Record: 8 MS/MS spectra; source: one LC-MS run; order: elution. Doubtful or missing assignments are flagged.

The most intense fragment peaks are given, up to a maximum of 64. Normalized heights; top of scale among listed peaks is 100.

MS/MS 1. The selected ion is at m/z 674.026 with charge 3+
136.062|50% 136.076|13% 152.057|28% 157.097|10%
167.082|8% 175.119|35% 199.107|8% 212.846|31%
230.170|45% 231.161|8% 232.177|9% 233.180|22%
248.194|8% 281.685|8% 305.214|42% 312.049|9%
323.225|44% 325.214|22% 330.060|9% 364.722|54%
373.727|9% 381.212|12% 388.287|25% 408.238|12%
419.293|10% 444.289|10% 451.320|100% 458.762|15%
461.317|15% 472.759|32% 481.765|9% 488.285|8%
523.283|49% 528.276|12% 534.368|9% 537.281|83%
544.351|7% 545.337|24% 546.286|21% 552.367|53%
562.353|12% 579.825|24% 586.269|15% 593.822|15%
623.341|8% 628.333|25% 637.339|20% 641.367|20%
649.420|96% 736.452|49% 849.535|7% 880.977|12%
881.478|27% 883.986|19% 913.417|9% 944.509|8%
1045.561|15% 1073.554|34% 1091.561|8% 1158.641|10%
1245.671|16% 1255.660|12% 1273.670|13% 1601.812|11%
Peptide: (tmtpro)-RTPS(ph)SEEISPTK(tmtpro) [more likely than not]; alternatively (tmtpro)-RTPSS(ph)EEISPTK(tmtpro) [less likely]
Localization is not certain.
Organism: Mus musculus
Assigned peaks, taking the likeliest candidate:
136.062|50%[?] 136.076|13%[?] 152.057|28%[?] 157.097|10%[?]
167.082|8%[?] 175.119|35%[?] 199.107|8%[int(TP)] 212.846|31%[?]
230.170|45%[?] 231.161|8%[b1(2+)] 232.177|9%[?] 233.180|22%[?]
248.194|8%[?] 281.685|8%[b2(2+)] 305.214|42%[intact tag] 312.049|9%[?]
323.225|44%[?] 325.214|22%[y3(2+)] 330.060|9%[?] 364.722|54%[b4-98(2+)]
373.727|9%[?] 381.212|12%[?] 388.287|25%[?] 408.238|12%[b5-98(2+)]
419.293|10%[?] 444.289|10%[?] 451.320|100%[y1] 458.762|15%[?]
461.317|15%[b1] 472.759|32%[b6-98(2+)] 481.765|9%[?] 488.285|8%[?]
523.283|49%[?] 528.276|12%[?] 534.368|9%[a2] 537.281|83%[b7-98(2+)]
544.351|7%[b2-18] 545.337|24%[b2-17] 546.286|21%[?] 552.367|53%[y2]
562.353|12%[?] 579.825|24%[?] 586.269|15%[b7(2+)] 593.822|15%[b8-98(2+)]
623.341|8%[?] 628.333|25%[?] 637.339|20%[b9-98(2+)] 641.367|20%[precursor-98(3+)]
649.420|96%[y3] 736.452|49%[y4] 849.535|7%[y5] 880.977|12%[?]
881.478|27%[?] 883.986|19%[?] 913.417|9%[?] 944.509|8%[b6-98]
1045.561|15%[?] 1073.554|34%[b7-98] 1091.561|8%[?] 1158.641|10%[?]
1245.671|16%[?] 1255.660|12%[?] 1273.670|13%[b9-98] 1601.812|11%[?]

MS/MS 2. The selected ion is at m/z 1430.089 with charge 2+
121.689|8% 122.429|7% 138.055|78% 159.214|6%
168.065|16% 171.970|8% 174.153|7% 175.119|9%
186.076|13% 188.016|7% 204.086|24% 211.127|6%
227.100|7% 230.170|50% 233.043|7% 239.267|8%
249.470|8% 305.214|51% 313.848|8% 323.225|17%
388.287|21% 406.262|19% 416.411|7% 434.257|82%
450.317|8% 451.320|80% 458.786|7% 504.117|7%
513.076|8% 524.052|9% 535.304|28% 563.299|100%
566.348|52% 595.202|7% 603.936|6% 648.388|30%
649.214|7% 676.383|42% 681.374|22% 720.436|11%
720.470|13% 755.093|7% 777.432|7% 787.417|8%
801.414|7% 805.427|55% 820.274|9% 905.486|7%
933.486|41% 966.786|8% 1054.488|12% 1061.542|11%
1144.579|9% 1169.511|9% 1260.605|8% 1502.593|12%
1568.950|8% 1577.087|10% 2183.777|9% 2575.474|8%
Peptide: (tmtpro)-EELEQQT(ph)DGDC(cam)DEEDDDK(tmtpro) selected as M+1 [almost certain]
Formula: C98[13C]14H175N24[15N]4O54PS
Share of listed intensity explained: 58%
Organism: Mus musculus
Assigned peaks:
121.689|8%[?] 122.429|7%[?] 138.055|78%[?] 159.214|6%[?]
168.065|16%[?] 171.970|8%[?] 174.153|7%[?] 175.119|9%[?]
186.076|13%[?] 188.016|7%[?] 204.086|24%[?] 211.127|6%[?]
227.100|7%[?] 230.170|50%[?] 233.043|7%[?] 239.267|8%[?]
249.470|8%[?] 305.214|51%[intact tag] 313.848|8%[?] 323.225|17%[?]
388.287|21%[?] 406.262|19%[a1] 416.411|7%[?] 434.257|82%[b1]
450.317|8%[?] 451.320|80%[y1] 458.786|7%[?] 504.117|7%[?]
513.076|8%[?] 524.052|9%[?] 535.304|28%[a2] 563.299|100%[b2]
566.348|52%[y2] 595.202|7%[?] 603.936|6%[?] 648.388|30%[a3]
649.214|7%[?] 676.383|42%[b3] 681.374|22%[y3] 720.436|11%[?]
720.470|13%[?] 755.093|7%[?] 777.432|7%[a4] 787.417|8%[b4-18]
801.414|7%[?] 805.427|55%[b4] 820.274|9%[?] 905.486|7%[a5]
933.486|41%[b5] 966.786|8%[?] 1054.488|12%[y6] 1061.542|11%[b6]
1144.579|9%[b7-98] 1169.511|9%[y7] 1260.605|8%[?] 1502.593|12%[?]
1568.950|8%[?] 1577.087|10%[?] 2183.777|9%[?] 2575.474|8%[?]

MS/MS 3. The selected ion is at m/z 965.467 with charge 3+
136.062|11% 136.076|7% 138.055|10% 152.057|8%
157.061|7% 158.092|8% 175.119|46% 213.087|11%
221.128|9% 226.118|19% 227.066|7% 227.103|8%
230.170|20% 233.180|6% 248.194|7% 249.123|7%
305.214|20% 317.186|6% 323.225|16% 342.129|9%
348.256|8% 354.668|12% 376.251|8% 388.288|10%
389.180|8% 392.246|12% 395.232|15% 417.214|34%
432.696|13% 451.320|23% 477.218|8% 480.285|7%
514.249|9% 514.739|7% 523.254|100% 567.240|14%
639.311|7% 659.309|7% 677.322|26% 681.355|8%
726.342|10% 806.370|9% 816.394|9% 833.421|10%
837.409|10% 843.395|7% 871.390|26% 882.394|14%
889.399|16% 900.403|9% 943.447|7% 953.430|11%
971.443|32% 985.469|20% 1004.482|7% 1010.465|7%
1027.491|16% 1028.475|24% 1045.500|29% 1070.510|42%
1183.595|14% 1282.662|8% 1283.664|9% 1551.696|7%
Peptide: (tmtpro)-SC(cam)SSSSAVIVPQPEDPDRANTSER selected as M+1 [almost certain]
Formula: C111[13C]7H194N34[15N]2O46S
Share of listed intensity explained: 63%
Organism: Mus musculus
Assigned peaks:
136.062|11%[?] 136.076|7%[?] 138.055|10%[?] 152.057|8%[?]
157.061|7%[?] 158.092|8%[y1-17] 175.119|46%[y1] 213.087|11%[int(DP)]
221.128|9%[?] 226.118|19%[int(PQ)] 227.066|7%[?] 227.103|8%[int(PE)]
230.170|20%[?] 233.180|6%[?] 248.194|7%[?] 249.123|7%[?]
305.214|20%[intact tag] 317.186|6%[?] 323.225|16%[?] 342.129|9%[int(PED)]
348.256|8%[?] 354.668|12%[?] 376.251|8%[?] 388.288|10%[?]
389.180|8%[?] 392.246|12%[b1] 395.232|15%[?] 417.214|34%[y7(2+)]
432.696|13%[?] 451.320|23%[?] 477.218|8%[?] 480.285|7%[?]
514.249|9%[y9-18(2+)] 514.739|7%[y9-17(2+)] 523.254|100%[y9(2+)] 567.240|14%[int(PQPED)]
639.311|7%[b3] 659.309|7%[y6-18] 677.322|26%[y6] 681.355|8%[?]
726.342|10%[b4] 806.370|9%[y14(2+)] 816.394|9%[y7-17] 833.421|10%[y7]
837.409|10%[?] 843.395|7%[?] 871.390|26%[?] 882.394|14%[b6-18]
889.399|16%[?] 900.403|9%[b6] 943.447|7%[a7] 953.430|11%[b7-18]
971.443|32%[b7] 985.469|20%[?] 1004.482|7%[?] 1010.465|7%[?]
1027.491|16%[y9-18] 1028.475|24%[y9-17] 1045.500|29%[y9] 1070.510|42%[b8]
1183.595|14%[b9] 1282.662|8%[b10] 1283.664|9%[b10 13C] 1551.696|7%[?]

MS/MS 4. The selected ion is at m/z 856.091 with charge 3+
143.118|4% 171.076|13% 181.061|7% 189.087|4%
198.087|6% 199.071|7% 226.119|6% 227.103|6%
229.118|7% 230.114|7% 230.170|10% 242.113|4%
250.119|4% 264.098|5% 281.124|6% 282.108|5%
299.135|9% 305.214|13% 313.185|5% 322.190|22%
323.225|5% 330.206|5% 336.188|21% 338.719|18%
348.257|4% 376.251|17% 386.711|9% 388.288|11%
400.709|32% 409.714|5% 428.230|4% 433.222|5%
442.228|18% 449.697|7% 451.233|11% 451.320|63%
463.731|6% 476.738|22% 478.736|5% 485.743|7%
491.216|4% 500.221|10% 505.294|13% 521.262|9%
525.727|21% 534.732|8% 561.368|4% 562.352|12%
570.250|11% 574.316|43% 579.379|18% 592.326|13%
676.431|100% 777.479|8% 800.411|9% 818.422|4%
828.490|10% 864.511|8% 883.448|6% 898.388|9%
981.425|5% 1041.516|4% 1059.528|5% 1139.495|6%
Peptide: (tmtpro)-AES(ph)PETSAVESTQSTPQK(tmtpro) selected as M+1 [almost certain]
Formula: C92[13C]14H176N23[15N]4O43P
Share of listed intensity explained: 53%
Organism: Mus musculus
Assigned peaks:
143.118|4%[?] 171.076|13%[int(TS-18)] 181.061|7%[?] 189.087|4%[int(TS)]
198.087|6%[?] 199.071|7%[?] 226.119|6%[int(PQ)] 227.103|6%[int(PE)]
229.118|7%[int(VE)] 230.114|7%[int(TQ)] 230.170|10%[?] 242.113|4%[?]
250.119|4%[?] 264.098|5%[?] 281.124|6%[?] 282.108|5%[?]
299.135|9%[?] 305.214|13%[intact tag] 313.185|5%[?] 322.190|22%[?]
323.225|5%[?] 330.206|5%[y3-17(2+)] 336.188|21%[?] 338.719|18%[y3(2+)]
348.257|4%[a1] 376.251|17%[b1] 386.711|9%[?] 388.288|11%[?]
400.709|32%[?] 409.714|5%[?] 428.230|4%[?] 433.222|5%[?]
442.228|18%[?] 449.697|7%[?] 451.233|11%[?] 451.320|63%[y1]
463.731|6%[?] 476.738|22%[?] 478.736|5%[?] 485.743|7%[?]
491.216|4%[?] 500.221|10%[?] 505.294|13%[b2] 521.262|9%[?]
525.727|21%[?] 534.732|8%[?] 561.368|4%[y2-18] 562.352|12%[y2-17]
570.250|11%[?] 574.316|43%[b3-98] 579.379|18%[y2] 592.326|13%[?]
676.431|100%[y3] 777.479|8%[y4] 800.411|9%[b5-98] 818.422|4%[?]
828.490|10%[?] 864.511|8%[y5] 883.448|6%[?] 898.388|9%[b5]
981.425|5%[b6-18] 1041.516|4%[?] 1059.528|5%[b8-98] 1139.495|6%[b8-18]

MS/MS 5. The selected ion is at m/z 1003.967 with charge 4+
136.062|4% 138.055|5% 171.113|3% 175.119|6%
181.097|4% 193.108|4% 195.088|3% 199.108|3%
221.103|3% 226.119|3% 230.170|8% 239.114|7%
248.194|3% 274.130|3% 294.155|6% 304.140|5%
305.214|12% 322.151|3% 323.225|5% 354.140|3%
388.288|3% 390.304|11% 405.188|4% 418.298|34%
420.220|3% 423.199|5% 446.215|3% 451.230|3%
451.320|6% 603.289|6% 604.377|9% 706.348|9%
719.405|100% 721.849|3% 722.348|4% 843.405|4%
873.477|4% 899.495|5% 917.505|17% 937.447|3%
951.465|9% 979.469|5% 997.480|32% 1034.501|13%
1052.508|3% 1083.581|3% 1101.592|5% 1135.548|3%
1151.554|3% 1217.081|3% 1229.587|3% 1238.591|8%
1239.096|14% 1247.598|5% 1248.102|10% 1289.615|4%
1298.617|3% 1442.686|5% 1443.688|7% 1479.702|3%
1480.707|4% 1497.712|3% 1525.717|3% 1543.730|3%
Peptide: (tmtpro)-IWDPTPSHT(ph)PAGAATPGRGDTPGHAT(ph)PGHGGATSSAR selected as M+2 [more likely than not]; alternatively (tmtpro)-IWDPTPSHTPAGAAT(ph)PGRGDTPGHAT(ph)PGHGGATSSAR selected as M+2 [less likely]; alternatively (tmtpro)-IWDPTPSHTPAGAATPGRGDT(ph)PGHAT(ph)PGHGGATSSAR selected as M+2 [less likely]
Localization is not certain.
Organism: Mus musculus
Assigned peaks, taking the likeliest candidate:
136.062|4%[?] 138.055|5%[?] 171.113|3%[int(PT-28)] 175.119|6%[y1]
181.097|4%[int(PT-18)] 193.108|4%[?] 195.088|3%[int(GH)] 199.108|3%[int(PT)]
221.103|3%[?] 226.119|3%[int(PAG)] 230.170|8%[?] 239.114|7%[?]
248.194|3%[?] 274.130|3%[?] 294.155|6%[?] 304.140|5%[int(PSH-18)]
305.214|12%[intact tag] 322.151|3%[int(PSH)] 323.225|5%[?] 354.140|3%[?]
388.288|3%[?] 390.304|11%[a1] 405.188|4%[?] 418.298|34%[b1]
420.220|3%[y4] 423.199|5%[int(TPSH)] 446.215|3%[?] 451.230|3%[?]
451.320|6%[?] 603.289|6%[?] 604.377|9%[b2] 706.348|9%[y8]
719.405|100%[b3] 721.849|3%[y16-98(2+)] 722.348|4%[y16-98(2+) 13C] 843.405|4%[y9]
873.477|4%[?] 899.495|5%[b5-18] 917.505|17%[b5] 937.447|3%[?]
951.465|9%[?] 979.469|5%[y11-18] 997.480|32%[y11] 1034.501|13%[?]
1052.508|3%[?] 1083.581|3%[b7-18] 1101.592|5%[b7] 1135.548|3%[?]
1151.554|3%[y13-98] 1217.081|3%[?] 1229.587|3%[?] 1238.591|8%[?]
1239.096|14%[?] 1247.598|5%[y28-98(2+)] 1248.102|10%[y28-98(2+) 13C] 1289.615|4%[?]
1298.617|3%[?] 1442.686|5%[y16-98] 1443.688|7%[y16-98 13C] 1479.702|3%[?]
1480.707|4%[?] 1497.712|3%[?] 1525.717|3%[?] 1543.730|3%[y17-98]

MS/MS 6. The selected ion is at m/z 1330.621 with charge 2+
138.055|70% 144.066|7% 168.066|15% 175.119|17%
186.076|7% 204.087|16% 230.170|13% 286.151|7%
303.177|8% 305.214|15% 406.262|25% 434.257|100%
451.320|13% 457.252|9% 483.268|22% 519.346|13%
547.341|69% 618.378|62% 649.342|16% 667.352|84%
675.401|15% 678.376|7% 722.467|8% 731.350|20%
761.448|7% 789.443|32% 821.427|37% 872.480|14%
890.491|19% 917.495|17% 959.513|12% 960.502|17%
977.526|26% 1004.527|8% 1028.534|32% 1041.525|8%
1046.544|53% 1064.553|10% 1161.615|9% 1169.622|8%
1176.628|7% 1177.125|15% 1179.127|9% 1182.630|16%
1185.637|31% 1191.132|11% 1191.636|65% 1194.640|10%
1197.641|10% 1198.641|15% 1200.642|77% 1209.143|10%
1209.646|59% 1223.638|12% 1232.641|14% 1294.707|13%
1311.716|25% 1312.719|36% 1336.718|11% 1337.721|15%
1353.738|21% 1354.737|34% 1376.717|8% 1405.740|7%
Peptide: (tmtpro)-ELAGNTSS(ph)PPLS(ph)PGRPSPM(ox)QR selected as M+1 [more likely than not]; alternatively (tmtpro)-ELAGNTSSPPLS(ph)P(ox)GRPS(ph)PMQR selected as M+1 [less likely]; alternatively (tmtpro)-ELAGNTSSPPLS(ph)PGRPS(ph)PM(ox)QR selected as M+1 [less likely]
Localization is not certain.
Organism: Mus musculus
Assigned peaks, taking the likeliest candidate:
138.055|70%[?] 144.066|7%[?] 168.066|15%[?] 175.119|17%[y1]
186.076|7%[?] 204.087|16%[?] 230.170|13%[?] 286.151|7%[y2-17]
303.177|8%[y2] 305.214|15%[intact tag] 406.262|25%[a1] 434.257|100%[b1]
451.320|13%[?] 457.252|9%[?] 483.268|22%[y4-64] 519.346|13%[a2]
547.341|69%[b2] 618.378|62%[b3] 649.342|16%[?] 667.352|84%[y6-64]
675.401|15%[b4] 678.376|7%[?] 722.467|8%[?] 731.350|20%[y6]
761.448|7%[a5] 789.443|32%[b5] 821.427|37%[?] 872.480|14%[b6-18]
890.491|19%[b6] 917.495|17%[?] 959.513|12%[b7-18] 960.502|17%[b7-17]
977.526|26%[b7] 1004.527|8%[?] 1028.534|32%[?] 1041.525|8%[y9]
1046.544|53%[b8-98] 1064.553|10%[?] 1161.615|9%[?] 1169.622|8%[?]
1176.628|7%[?] 1177.125|15%[?] 1179.127|9%[?] 1182.630|16%[?]
1185.637|31%[?] 1191.132|11%[?] 1191.636|65%[?] 1194.640|10%[?]
1197.641|10%[?] 1198.641|15%[?] 1200.642|77%[?] 1209.143|10%[?]
1209.646|59%[?] 1223.638|12%[y11-98] 1232.641|14%[?] 1294.707|13%[?]
1311.716|25%[?] 1312.719|36%[?] 1336.718|11%[?] 1337.721|15%[?]
1353.738|21%[b11-98] 1354.737|34%[b11-98 13C] 1376.717|8%[?] 1405.740|7%[?]

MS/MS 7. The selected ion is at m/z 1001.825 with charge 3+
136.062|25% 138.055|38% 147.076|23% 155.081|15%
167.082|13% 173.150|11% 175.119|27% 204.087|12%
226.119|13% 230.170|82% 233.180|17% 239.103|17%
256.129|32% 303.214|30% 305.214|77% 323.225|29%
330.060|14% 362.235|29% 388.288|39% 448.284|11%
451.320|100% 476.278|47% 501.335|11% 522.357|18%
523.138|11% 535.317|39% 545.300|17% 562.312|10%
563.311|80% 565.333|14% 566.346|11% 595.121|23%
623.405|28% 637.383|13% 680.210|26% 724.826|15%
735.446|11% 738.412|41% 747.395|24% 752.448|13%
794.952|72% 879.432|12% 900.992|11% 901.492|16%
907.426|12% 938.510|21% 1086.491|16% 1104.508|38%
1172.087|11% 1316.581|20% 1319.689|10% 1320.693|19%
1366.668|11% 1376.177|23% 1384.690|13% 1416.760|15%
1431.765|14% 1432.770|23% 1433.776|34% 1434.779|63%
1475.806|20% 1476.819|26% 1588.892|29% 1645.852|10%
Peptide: (tmtpro)-GNSPSC(cam)QS(ph)PDLPGINRGEETAK(tmtpro) selected as M+1 [almost certain]
Formula: C109[13C]14H203N32[15N]4O46PS
Share of listed intensity explained: 50%
Assigned peaks:
136.062|25%[?] 138.055|38%[?] 147.076|23%[?] 155.081|15%[int(PG)]
167.082|13%[?] 173.150|11%[?] 175.119|27%[?] 204.087|12%[?]
226.119|13%[?] 230.170|82%[?] 233.180|17%[?] 239.103|17%[?]
256.129|32%[?] 303.214|30%[?] 305.214|77%[intact tag] 323.225|29%[?]
330.060|14%[?] 362.235|29%[b1] 388.288|39%[?] 448.284|11%[a2]
451.320|100%[y1] 476.278|47%[b2] 501.335|11%[?] 522.357|18%[y2]
523.138|11%[?] 535.317|39%[a3] 545.300|17%[b3-18] 562.312|10%[?]
563.311|80%[b3] 565.333|14%[?] 566.346|11%[?] 595.121|23%[?]
623.405|28%[y3] 637.383|13%[?] 680.210|26%[?] 724.826|15%[?]
735.446|11%[?] 738.412|41%[y11(2+)] 747.395|24%[b5] 752.448|13%[y4]
794.952|72%[y12(2+)] 879.432|12%[a6] 900.992|11%[y14(2+)] 901.492|16%[y14(2+) 13C]
907.426|12%[b6] 938.510|21%[y6] 1086.491|16%[?] 1104.508|38%[b8-98]
1172.087|11%[?] 1316.581|20%[b10-98] 1319.689|10%[?] 1320.693|19%[?]
1366.668|11%[?] 1376.177|23%[?] 1384.690|13%[?] 1416.760|15%[?]
1431.765|14%[?] 1432.770|23%[?] 1433.776|34%[?] 1434.779|63%[?]
1475.806|20%[y11] 1476.819|26%[y11 13C] 1588.892|29%[y12] 1645.852|10%[?]

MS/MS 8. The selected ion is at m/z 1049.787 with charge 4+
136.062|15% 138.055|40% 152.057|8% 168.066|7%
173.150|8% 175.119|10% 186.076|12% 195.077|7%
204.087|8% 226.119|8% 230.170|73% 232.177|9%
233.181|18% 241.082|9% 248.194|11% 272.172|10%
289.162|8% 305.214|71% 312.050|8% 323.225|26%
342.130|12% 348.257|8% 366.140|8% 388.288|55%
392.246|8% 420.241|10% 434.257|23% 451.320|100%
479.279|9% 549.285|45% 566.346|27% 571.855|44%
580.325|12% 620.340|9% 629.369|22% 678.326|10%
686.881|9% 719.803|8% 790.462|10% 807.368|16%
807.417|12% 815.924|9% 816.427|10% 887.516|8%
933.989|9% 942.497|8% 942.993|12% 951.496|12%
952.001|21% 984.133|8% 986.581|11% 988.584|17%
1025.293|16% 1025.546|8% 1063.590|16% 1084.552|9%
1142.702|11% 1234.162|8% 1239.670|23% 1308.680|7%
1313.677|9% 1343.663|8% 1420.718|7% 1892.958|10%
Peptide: (tmtpro)-EDEEK(tmtpro)PK(tmtpro)IEDVGS(ph)DEEDDSGK(tmtpro)DK(tmtpro) selected as M+2 [almost certain]
Formula: C144[13C]35H291N32[15N]10O68P
Share of listed intensity explained: 45%
Organism: Mus musculus
Assigned peaks:
136.062|15%[?] 138.055|40%[?] 152.057|8%[?] 168.066|7%[?]
173.150|8%[?] 175.119|10%[?] 186.076|12%[?] 195.077|7%[?]
204.087|8%[?] 226.119|8%[?] 230.170|73%[?] 232.177|9%[?]
233.181|18%[?] 241.082|9%[?] 248.194|11%[?] 272.172|10%[?]
289.162|8%[?] 305.214|71%[intact tag] 312.050|8%[?] 323.225|26%[?]
342.130|12%[?] 348.257|8%[?] 366.140|8%[?] 388.288|55%[?]
392.246|8%[?] 420.241|10%[?] 434.257|23%[b1] 451.320|100%[y1]
479.279|9%[?] 549.285|45%[b2] 566.346|27%[y2] 571.855|44%[y5(2+)]
580.325|12%[?] 620.340|9%[b5(2+)] 629.369|22%[y6(2+)] 678.326|10%[b3]
686.881|9%[y7(2+)] 719.803|8%[?] 790.462|10%[int(K(tmtpro)IED)] 807.368|16%[b4]
807.417|12%[y9-17(2+)] 815.924|9%[y9(2+)] 816.427|10%[y9(2+) 13C] 887.516|8%[int(PK(tmtpro)IED)]
933.989|9%[?] 942.497|8%[?] 942.993|12%[?] 951.496|12%[?]
952.001|21%[?] 984.133|8%[?] 986.581|11%[int(PK(tmtpro)IEDV)] 988.584|17%[?]
1025.293|16%[?] 1025.546|8%[?] 1063.590|16%[b10(2+)] 1084.552|9%[?]
1142.702|11%[y5] 1234.162|8%[?] 1239.670|23%[b5] 1308.680|7%[?]
1313.677|9%[?] 1343.663|8%[?] 1420.718|7%[?] 1892.958|10%[?]

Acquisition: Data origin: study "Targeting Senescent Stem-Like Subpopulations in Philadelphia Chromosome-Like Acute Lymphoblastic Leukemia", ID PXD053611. Sampled organism(s): Mus musculus. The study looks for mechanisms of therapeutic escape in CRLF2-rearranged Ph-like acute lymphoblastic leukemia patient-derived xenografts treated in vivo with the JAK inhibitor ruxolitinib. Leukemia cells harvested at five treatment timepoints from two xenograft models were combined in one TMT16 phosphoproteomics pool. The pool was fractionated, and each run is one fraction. Digestion: trypsin. Precursors were fragmented using HCD; instrument: Q Exactive HF.